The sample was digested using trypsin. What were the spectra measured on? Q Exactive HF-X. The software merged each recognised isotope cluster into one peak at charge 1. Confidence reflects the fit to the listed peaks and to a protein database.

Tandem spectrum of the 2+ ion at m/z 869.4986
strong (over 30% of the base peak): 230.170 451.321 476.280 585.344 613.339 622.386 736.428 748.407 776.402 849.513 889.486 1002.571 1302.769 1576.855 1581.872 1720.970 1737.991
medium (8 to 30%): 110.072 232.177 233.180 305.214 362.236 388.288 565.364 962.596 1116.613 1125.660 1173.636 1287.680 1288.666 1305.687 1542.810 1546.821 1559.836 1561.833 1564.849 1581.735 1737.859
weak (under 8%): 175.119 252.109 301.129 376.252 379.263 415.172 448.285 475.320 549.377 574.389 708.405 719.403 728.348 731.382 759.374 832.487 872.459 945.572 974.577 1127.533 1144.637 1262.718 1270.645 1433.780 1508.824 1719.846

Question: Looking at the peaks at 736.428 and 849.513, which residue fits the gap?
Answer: The difference is 113.085, which corresponds to leucine or isoleucine (L/I), residue mass 113.084.

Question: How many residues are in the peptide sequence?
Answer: 10 residues in total.

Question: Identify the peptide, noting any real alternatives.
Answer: {"[TMTpro]-GNHYILNGNK[TMTpro]": 0.99}

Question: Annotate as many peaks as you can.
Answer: b4+ at 776.402, b3+ at 613.339, b5+ at 889.486, precursor+ at 1737.991, a4+ at 748.407, y5+ at 849.513, y4+ at 736.428, y3+ at 622.386, b6+ at 1002.571, y1+ at 451.321, a3+ at 585.344, b2+ at 476.280, whole tag at 305.214, y6+ at 962.596, b7+ at 1116.613, y7+ at 1125.660, b1+ at 362.236, y2+ at 565.364, b9+ at 1287.680, b8+ at 1173.636, H immonium at 110.072, y4-NH3+ at 719.403, a6+ at 974.577, y8+ at 1262.718, a2+ at 448.285, y5-NH3+ at 832.487, b5-NH3+ at 872.459, y6-NH3+ at 945.572, int. HY at 301.129, b9-NH3+ at 1270.645, int. NH at 252.109, int. NHY at 415.172, b4-NH3+ at 759.374

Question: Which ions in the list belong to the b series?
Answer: b1, b2, b3, b4, b5, b6, b7, b8 and b9.

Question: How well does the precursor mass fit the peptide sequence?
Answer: Calculation gives m/z 869.4982, hence an error of +0.4 ppm.

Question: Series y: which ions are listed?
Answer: y1, y2, y3, y4, y5, y6, y7 and y8.